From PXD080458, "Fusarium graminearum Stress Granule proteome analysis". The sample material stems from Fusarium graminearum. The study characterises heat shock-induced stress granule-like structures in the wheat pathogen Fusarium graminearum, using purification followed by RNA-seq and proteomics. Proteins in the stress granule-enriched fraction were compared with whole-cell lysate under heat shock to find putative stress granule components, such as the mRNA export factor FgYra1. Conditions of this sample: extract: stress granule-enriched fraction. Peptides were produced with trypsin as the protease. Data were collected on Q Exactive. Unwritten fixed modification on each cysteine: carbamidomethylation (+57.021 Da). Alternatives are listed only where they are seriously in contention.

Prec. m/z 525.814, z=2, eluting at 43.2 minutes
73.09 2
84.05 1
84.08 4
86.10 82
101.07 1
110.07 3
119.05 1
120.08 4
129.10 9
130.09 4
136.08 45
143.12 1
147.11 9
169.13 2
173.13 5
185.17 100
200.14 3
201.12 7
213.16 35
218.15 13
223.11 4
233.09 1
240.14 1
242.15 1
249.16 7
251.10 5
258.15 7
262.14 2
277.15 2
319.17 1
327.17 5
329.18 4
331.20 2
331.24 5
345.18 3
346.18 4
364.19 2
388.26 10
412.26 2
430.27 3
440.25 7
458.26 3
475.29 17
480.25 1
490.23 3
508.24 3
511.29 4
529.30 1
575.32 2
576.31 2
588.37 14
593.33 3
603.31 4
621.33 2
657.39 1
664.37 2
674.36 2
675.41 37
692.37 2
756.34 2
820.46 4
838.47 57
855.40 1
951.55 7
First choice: VLYSLSGLAK - 0.99
Modifications: none; Calculated mass: 1049.6121 Da; Matched intensity: 87%; Protein: EML-like second beta-propeller domain-containing protein (FUG_LOCUS355995, A0A4U9FHQ4); Organism: Gibberella zeae
Peak assignments:
73.09 2 n/a
84.05 1 n/a
84.08 4 Imm-K-NH3
86.10 82 Imm-L/I
101.07 1 n/a
110.07 3 n/a
119.05 1 n/a
120.08 4 n/a
129.10 9 y1-H2O
130.09 4 y1-NH3
136.08 45 Imm-Y
143.12 1 n/a
147.11 9 y1
169.13 2 n/a
173.13 5 n/a
185.17 100 a2
200.14 3 y2-H2O
201.12 7 y2-NH3
213.16 35 b2
218.15 13 y2
223.11 4 internal-YS-CO
233.09 1 internal-YS-H2O
240.14 1 internal-LSG-H2O
242.15 1 internal-GLA
249.16 7 internal-LY-CO
251.10 5 internal-YS
258.15 7 internal-LSG
262.14 2 n/a
277.15 2 internal-LY
319.17 1 n/a
327.17 5 n/a
329.18 4 internal-SGLA
331.20 2 n/a
331.24 5 y3
345.18 3 internal-SLSG
346.18 4 internal-LYS-H2O
364.19 2 internal-LYS
388.26 10 y4
412.26 2 n/a
430.27 3 n/a
440.25 7 n/a
458.26 3 y5-NH3
475.29 17 y5
480.25 1 n/a
490.23 3 n/a
508.24 3 n/a
511.29 4 n/a
529.30 1 n/a
575.32 2 n/a
576.31 2 n/a
588.37 14 y6
593.33 3 n/a
603.31 4 n/a
621.33 2 n/a
657.39 1 y7-H2O
664.37 2 n/a
674.36 2 n/a
675.41 37 y7
692.37 2 n/a
756.34 2 n/a
820.46 4 y8-H2O
838.47 57 y8
855.40 1 n/a
951.55 7 y9